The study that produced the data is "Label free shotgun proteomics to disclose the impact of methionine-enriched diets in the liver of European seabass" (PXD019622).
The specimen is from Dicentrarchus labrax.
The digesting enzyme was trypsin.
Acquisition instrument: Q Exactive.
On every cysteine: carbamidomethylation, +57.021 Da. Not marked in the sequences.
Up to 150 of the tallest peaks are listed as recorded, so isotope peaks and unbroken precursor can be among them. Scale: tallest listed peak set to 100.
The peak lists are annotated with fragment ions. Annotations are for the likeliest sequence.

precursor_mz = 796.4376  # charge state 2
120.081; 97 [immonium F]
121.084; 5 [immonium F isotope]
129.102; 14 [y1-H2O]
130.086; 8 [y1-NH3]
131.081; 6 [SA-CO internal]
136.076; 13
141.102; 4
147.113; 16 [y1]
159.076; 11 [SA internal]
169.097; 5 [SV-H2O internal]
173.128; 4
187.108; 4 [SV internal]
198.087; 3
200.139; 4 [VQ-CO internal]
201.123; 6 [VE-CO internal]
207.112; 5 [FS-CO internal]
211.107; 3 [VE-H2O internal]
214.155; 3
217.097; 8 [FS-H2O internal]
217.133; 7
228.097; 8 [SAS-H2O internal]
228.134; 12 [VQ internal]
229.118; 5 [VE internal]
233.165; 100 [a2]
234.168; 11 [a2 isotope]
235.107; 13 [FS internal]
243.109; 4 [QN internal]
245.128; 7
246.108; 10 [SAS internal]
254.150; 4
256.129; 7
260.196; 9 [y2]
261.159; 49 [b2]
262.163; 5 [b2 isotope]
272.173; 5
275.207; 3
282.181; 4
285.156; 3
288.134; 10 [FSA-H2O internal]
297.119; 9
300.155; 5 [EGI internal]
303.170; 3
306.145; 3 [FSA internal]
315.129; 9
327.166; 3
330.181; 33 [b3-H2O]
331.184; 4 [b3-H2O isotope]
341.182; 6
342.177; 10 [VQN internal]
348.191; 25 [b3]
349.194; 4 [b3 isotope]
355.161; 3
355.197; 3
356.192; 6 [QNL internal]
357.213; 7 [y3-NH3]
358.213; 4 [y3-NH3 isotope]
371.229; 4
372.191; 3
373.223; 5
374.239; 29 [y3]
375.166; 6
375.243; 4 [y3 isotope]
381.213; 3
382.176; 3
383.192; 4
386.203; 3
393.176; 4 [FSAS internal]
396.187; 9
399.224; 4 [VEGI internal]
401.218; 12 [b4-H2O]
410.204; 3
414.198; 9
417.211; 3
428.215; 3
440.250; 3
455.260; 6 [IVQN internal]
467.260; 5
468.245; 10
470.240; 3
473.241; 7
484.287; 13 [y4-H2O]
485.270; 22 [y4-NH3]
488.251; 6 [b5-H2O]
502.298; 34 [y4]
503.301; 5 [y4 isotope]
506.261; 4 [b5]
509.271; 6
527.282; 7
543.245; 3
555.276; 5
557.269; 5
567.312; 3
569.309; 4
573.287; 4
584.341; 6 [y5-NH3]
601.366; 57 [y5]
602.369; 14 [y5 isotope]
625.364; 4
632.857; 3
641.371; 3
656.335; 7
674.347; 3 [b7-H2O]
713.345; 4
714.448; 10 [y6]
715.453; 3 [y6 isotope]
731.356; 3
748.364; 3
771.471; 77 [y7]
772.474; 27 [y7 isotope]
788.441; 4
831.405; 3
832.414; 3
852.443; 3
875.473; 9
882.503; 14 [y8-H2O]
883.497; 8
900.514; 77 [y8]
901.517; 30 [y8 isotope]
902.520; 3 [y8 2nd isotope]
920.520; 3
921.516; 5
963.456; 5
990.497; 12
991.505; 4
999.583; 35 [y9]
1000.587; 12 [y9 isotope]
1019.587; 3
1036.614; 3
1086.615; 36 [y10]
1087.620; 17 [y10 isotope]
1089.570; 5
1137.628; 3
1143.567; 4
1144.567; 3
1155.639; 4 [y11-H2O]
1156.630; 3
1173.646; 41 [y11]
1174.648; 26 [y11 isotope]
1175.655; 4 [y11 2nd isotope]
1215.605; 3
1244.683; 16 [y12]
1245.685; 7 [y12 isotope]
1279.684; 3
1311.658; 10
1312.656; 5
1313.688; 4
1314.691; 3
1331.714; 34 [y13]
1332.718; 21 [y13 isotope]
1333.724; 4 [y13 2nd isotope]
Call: LFSASSVEGIVQNLK
Estimated probability: 0.99
Modified residues: none; Formula: C71H118N18O23; Mass error: -0.7 ppm; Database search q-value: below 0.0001; Precursor neutral mass: 1590.861 Da